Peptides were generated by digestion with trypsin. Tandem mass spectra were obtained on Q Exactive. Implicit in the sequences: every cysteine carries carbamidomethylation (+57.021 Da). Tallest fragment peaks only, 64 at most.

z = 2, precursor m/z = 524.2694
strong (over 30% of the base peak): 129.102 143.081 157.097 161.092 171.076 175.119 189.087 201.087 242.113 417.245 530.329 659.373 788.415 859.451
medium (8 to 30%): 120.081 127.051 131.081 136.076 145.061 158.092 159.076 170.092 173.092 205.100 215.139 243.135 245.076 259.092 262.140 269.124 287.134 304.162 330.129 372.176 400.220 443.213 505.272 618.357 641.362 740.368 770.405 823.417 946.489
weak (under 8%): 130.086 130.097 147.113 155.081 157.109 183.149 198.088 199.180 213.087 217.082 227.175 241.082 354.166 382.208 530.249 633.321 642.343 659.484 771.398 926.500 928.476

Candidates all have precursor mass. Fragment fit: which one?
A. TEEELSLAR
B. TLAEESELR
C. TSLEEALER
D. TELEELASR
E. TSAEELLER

TSAEELLER, candidate E.

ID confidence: 99%
Peak annotations:
- 175.119: y_1
- 304.162: y_2
- 417.245: y_3
- 530.329: y_4
- 659.373: y_5
- 788.415: y_6
- 859.451: y_7
- 946.489: y_8
- 189.087: b_2
- 157.109: y_1-H2O
- 158.092: y_1-NH3
- 287.134: y_2-NH3
- 400.220: y_3-NH3
- 641.362: y_5-H2O
- 642.343: y_5-NH3
- 770.405: y_6-H2O
- 928.476: y_8-H2O
- 171.076: b_2-H2O
- 242.113: b_3-H2O
- 161.092: a_2
- 131.081: int. SA-CO
- 159.076: int. SA
- 173.092: int. AE-CO
- 199.180: int. LL-CO
- 201.087: int. AE
- 215.139: int. EL-CO
- 227.175: int. LL
- 241.082: int. EE-H2O
- 243.135: int. EL
- 259.092: int. EE
- 330.129: int. AEE
- 354.166: int. EEL-H2O
- 372.176: int. EEL
- 443.213: int. AEEL